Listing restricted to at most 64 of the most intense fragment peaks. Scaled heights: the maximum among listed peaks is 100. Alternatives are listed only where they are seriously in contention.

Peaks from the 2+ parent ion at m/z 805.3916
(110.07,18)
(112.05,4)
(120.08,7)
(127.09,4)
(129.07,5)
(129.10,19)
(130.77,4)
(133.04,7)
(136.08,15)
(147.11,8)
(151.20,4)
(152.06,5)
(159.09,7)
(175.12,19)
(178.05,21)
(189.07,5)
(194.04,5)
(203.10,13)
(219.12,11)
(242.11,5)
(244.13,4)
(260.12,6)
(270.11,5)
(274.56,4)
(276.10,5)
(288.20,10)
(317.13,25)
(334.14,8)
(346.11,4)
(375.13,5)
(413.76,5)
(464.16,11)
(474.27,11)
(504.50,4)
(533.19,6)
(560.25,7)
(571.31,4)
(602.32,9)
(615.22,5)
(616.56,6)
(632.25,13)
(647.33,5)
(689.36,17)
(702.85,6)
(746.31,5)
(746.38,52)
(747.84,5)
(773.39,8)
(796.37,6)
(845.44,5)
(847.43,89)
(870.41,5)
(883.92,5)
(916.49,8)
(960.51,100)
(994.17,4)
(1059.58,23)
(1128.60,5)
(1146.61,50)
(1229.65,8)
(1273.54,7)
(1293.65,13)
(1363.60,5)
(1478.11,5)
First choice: MGQM(+15.99)SVLTGSQGEIR
Match probability: 0.99
Alternative assignments: nothing close
Elemental formula: C64H112N20O24S2; Precursor mass error: +5.4 ppm; Observed mass: 1608.769 Da
Peaks accounted for: 175.12 y1+, 288.20 y2+, 474.27 y4+, 602.32 y5+, 689.36 y6+, 746.38 y7+, 847.43 y8+, 960.51 y9+, 1059.58 y10+, 1146.61 y11+, 1293.65 y12+, 647.33 y12++, 189.07 b2+, 317.13 b3+, 464.16 b4+, 1128.60 y11-H2O+, 1229.65 y12-CH4SO+, 702.85 y13-NH3++, 533.19 b5-H2O+, 632.25 b6-H2O+, 773.39 p-CH4SO++, 276.10 internal-QM(+15.99), 334.14 internal-M(+15.99)SV

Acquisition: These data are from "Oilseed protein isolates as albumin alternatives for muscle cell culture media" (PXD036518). Experimental condition: organism: Brassica napus; material: rapeseed protein isolate; extract: alkaline extraction, acid precipitation, soluble at pH 7.2, ultrafiltration 3 kDa. Cleavage enzyme: trypsin. How were the spectra acquired? On Orbitrap Exploris 480, using HCD.